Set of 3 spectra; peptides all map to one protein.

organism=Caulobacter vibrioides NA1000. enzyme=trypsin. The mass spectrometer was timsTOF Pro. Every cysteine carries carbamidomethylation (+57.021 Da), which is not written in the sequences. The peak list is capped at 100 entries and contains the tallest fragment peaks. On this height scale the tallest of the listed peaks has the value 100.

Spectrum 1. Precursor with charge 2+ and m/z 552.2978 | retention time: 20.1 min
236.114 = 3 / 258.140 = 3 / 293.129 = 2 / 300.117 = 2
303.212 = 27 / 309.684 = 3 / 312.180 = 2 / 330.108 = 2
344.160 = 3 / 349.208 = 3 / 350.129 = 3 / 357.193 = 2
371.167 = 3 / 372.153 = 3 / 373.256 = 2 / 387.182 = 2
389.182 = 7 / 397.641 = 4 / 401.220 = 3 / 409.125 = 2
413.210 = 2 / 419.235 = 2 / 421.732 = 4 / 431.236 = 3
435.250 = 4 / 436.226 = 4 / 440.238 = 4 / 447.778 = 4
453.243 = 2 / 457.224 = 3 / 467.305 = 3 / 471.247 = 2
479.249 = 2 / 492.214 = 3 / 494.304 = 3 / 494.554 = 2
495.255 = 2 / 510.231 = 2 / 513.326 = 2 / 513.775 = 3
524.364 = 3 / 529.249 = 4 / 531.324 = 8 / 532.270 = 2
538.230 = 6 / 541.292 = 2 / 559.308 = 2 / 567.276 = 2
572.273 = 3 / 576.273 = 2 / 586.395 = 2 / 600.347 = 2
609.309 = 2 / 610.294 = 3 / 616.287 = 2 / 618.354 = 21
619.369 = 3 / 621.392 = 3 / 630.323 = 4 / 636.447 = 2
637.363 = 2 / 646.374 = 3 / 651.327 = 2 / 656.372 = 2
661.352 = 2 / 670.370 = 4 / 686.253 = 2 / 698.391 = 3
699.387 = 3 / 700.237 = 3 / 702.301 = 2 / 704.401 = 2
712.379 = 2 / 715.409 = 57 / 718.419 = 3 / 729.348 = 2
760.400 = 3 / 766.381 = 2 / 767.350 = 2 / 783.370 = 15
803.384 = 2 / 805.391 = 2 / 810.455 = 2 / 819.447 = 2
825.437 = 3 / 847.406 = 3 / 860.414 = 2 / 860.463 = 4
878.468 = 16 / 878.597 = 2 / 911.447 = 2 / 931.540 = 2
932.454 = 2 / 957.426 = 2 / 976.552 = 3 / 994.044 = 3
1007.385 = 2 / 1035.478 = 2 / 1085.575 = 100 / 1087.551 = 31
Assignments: y6 = 715.409 | y2 = 303.212 | y5 = 618.354 | y7 = 878.468 | b7-18 = 783.370 | y4 = 531.324 | b3 = 389.182 | y7-18 = 860.463 | y3-17 = 401.220 | y5^2 = 309.684 | y6-17 = 698.391 | y6-18^2 = 349.208 | b3-17 = 372.153 | b3-18 = 371.167 | y5-18 = 600.347 | b8-18 = 911.447
Peptide call: QPYPSLDKR - 0.99

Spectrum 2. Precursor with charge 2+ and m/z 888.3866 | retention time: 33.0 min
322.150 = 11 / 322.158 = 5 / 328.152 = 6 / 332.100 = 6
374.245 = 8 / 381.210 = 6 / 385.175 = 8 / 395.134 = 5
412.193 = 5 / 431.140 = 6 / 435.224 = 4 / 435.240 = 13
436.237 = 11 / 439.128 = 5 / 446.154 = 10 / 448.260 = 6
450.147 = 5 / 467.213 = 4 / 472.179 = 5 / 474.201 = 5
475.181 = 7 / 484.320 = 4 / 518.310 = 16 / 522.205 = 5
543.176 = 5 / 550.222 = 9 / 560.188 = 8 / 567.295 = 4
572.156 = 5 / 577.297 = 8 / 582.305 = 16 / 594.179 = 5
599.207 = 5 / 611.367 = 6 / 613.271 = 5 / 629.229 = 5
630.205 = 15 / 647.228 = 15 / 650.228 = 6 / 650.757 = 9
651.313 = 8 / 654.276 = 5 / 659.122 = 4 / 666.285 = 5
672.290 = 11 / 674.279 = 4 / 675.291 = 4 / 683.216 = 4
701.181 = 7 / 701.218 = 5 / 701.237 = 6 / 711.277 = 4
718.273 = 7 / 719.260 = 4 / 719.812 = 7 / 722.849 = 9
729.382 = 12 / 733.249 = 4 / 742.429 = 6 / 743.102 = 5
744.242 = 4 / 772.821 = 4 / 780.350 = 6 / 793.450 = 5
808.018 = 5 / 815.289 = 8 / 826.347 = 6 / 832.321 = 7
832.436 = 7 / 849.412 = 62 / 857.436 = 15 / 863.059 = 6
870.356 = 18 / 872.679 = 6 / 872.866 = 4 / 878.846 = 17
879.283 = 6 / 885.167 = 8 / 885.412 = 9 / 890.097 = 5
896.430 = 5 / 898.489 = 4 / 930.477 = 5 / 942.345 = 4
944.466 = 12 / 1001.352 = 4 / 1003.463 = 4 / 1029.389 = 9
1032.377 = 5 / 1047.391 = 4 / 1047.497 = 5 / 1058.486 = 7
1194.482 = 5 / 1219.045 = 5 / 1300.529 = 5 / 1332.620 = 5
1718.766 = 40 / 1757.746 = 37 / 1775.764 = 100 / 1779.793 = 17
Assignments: precursor = 1775.764 | y4-64 = 518.310 | y4 = 582.305 | y6 = 857.436 | b6 = 647.228 | b6-17 = 630.205 | y3 = 435.240 | y5 = 729.382 | y7 = 944.466 | b4 = 446.154 | b10-18 = 1029.389 | y12^2 = 722.849 | b8-17 = 815.289 | b5 = 560.188 | b8 = 832.321 | b7 = 718.273 | y13^2 = 780.350 | b7-17 = 701.237 | y2 = 322.158 | b11 = 1194.482 | b5-17 = 543.176 | b10 = 1047.391
Peptide call: SEDNNSANSQFFLM[Oxidation]R - 0.99

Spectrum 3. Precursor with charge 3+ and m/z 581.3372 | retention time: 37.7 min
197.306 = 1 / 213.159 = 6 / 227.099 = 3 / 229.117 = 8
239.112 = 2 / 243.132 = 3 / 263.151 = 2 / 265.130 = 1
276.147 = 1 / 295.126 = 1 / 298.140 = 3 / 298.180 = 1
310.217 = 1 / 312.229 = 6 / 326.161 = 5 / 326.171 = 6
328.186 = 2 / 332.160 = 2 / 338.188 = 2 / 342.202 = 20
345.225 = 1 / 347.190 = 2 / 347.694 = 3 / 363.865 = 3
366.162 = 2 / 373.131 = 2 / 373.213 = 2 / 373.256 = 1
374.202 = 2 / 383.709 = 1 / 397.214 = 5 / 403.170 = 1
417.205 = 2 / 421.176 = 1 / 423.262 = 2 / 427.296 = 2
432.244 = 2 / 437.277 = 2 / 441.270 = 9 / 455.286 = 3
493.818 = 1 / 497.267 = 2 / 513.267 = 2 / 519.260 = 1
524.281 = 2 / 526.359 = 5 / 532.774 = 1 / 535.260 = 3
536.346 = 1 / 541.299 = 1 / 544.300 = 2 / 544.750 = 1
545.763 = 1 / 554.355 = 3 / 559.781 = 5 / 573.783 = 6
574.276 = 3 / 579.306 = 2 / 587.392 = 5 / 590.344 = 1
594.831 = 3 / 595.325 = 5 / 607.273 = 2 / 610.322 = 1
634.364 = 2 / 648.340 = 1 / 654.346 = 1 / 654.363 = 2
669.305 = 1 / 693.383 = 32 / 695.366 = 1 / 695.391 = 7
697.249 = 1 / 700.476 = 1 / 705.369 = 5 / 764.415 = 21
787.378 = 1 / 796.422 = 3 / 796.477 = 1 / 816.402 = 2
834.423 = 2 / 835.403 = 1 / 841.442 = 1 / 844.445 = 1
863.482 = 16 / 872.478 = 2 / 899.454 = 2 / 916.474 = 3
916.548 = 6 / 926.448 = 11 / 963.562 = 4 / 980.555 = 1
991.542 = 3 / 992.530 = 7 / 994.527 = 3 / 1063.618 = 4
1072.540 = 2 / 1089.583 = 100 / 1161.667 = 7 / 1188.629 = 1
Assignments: y10 = 1089.583 | y6 = 693.383 | y7 = 764.415 | int(LVE) = 342.202 | y8 = 863.482 | b4 = 441.270 | int(VE) = 229.117 | y9 = 992.530 | b3 = 312.229 | int(VPE) = 326.171 | b2 = 213.159 | a5 = 526.359 | int(EL) = 243.132 | b5 = 554.355 | y11^2 = 594.831 | int(LVEL) = 455.286 | y8^2 = 432.244 | b4-18 = 423.262 | y5-17 = 579.306 | y10-17 = 1072.540 | y7-17^2 = 374.202 | y6^2 = 347.190 | b5-18 = 536.346 | y11 = 1188.629 | y3 = 345.225
Peptide call: VLVELVPEVAPNHVAR - 0.99

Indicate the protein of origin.
peptidylprolyl isomerase (CCNA_01654, A0A0H3C747).

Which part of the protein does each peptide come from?
VLVELVPEVAPNHVAR (53-68), SEDNNSANSQFFLMR (175-189), QPYPSLDKR (190-198).

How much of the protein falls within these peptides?
The coverage comes to 40 of 282 residues, or 14%.